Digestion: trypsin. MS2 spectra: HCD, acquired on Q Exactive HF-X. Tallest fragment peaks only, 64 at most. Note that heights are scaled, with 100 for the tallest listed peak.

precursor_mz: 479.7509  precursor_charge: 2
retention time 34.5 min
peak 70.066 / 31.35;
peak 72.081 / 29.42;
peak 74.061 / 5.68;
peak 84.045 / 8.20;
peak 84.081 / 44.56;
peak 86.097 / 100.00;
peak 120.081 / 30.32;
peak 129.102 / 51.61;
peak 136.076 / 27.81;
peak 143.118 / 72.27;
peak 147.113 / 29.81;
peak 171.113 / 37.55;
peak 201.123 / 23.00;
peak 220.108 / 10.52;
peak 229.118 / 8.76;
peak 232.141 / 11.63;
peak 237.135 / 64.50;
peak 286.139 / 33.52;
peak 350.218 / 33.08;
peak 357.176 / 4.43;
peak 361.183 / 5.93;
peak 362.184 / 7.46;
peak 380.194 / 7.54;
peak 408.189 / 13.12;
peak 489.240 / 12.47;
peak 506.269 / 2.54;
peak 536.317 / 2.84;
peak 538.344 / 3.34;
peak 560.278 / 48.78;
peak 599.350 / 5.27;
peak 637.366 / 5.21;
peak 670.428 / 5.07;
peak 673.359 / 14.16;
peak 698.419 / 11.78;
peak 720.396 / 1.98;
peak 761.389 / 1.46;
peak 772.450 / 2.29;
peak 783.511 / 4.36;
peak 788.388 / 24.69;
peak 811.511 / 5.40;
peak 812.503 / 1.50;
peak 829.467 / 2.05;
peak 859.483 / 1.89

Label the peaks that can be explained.
84.05,immonium E-H2O
86.10,immonium L/I
143.12,a2
171.11,b2
201.12,internal-LD-CO
229.12,internal-LD
232.14,y2
286.14,b3
361.18,y3
489.24,y4
560.28,y5
673.36,y6
788.39,y7

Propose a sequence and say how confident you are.
GLDIAQEGR
Estimated confidence: very strong, 99%
Next best: none